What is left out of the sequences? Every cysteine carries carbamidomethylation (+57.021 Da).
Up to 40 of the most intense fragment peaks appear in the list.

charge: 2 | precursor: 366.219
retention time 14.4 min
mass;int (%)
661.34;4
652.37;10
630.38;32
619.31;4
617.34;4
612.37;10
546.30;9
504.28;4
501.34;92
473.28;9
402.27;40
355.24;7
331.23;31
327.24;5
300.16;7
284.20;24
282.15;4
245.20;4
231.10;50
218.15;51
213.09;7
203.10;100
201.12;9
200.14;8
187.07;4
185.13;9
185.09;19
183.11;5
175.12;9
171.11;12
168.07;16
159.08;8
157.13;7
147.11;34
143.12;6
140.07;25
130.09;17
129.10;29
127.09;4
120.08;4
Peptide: TEVALAK (prob. 99%)
Modified residues: none; Intensity explained: 80%; Bonds covered: 6 of 6; Organism: Homo sapiens; Precursor neutral mass: 730.423 Da
Assigned peaks: y1-H2O+ = 129.10, y1-NH3+ = 130.09, VA-CO internal = 143.12, y1+ = 147.11, AL-CO internal = 157.13, VA internal = 171.11, AL internal = 185.13, y2-H2O+ = 200.14, y2-NH3+ = 201.12, a2+ = 203.10, b2-H2O+ = 213.09, y2+ = 218.15, b2+ = 231.10, EVA-H2O internal = 282.15, VAL internal = 284.20, EVA internal = 300.16, y3+ = 331.23, VALA internal = 355.24, y4+ = 402.27, y5+ = 501.34, y6-H2O+ = 612.37, y6+ = 630.38

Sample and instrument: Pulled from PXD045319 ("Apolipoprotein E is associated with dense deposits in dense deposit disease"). In terms of species, the sample is from Homo sapiens. Experimental condition: material: laser-microdissected glomeruli (FFPE kidney biopsy). The proteins underwent trypsin digestion.